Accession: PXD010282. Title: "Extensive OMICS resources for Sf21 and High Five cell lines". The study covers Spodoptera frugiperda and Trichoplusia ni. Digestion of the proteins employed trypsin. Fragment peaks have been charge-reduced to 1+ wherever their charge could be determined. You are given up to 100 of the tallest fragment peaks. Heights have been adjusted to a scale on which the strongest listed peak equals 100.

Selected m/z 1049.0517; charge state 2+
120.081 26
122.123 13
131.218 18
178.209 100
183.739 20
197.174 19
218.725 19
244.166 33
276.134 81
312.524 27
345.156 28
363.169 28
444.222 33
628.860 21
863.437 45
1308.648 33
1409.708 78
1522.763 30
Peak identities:
imm. F 120.081
y2 244.166
b2 276.134
b3-H2O 345.156
b3 363.169
b4-H2O 444.222
y7 863.437
y12 1308.648
y13 1409.708
y14 1522.763
Suggested sequence: FQSVIITSGTLSPLDMYPK (confidence 0.90)
PTMs: none; Formula: C96H153N21O29S; Theoretical neutral mass: 2096.0864 Da; Mass error: +1.2 ppm; Bonds covered: 7 of 18; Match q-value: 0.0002; Measured neutral mass: 2096.089 Da; Order not shown by the fragments: F1-Q2, V4-I5, S8-S12, P13-Y17, P18-K19